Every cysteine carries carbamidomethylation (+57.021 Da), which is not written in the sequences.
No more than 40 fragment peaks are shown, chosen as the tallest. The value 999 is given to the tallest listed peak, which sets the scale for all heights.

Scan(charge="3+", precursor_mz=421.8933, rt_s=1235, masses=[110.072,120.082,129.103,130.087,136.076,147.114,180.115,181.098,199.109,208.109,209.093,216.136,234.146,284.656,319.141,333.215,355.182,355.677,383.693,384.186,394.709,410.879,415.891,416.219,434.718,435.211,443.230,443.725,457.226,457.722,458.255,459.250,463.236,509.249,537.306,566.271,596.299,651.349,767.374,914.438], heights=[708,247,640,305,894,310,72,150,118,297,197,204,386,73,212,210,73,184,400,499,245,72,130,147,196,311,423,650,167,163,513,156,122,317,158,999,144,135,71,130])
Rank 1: QPIHHNGFVSK
Estimated confidence: secure, 99%
Modified residues: none; Molecular formula: C57H86N18O15; Bonds covered: 7 of 10; Measured neutral mass: 1262.658 Da; Order not fixed by the main ion series: Q1-I3, G7-F8
Labelled peaks: imm(H) = 110.072; imm(F) = 120.082; y1-H2O = 129.103; y1-NH3 = 130.087; y1 = 147.114; b2-H2O = 208.109; b2-NH3 = 209.093; y2-H2O = 216.136; y2 = 234.146; internal-NGF = 319.141; y3 = 333.215; b6-H2O++ = 355.182; b6-NH3++ = 355.677; b7-H2O++ = 383.693; b7-NH3++ = 384.186; y7++ = 394.709; precursor-H2O+++ = 415.891; precursor-NH3+++ = 416.219; b8-H2O++ = 457.226; b8-NH3++ = 457.722; b4-H2O = 458.255; y8++ = 463.236; y5 = 537.306; b5-NH3 = 596.299; y6 = 651.349; b8-NH3 = 914.438

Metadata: The sample comes from Homo sapiens. Protein digestion was performed with trypsin. Fragment ions were generated by HCD.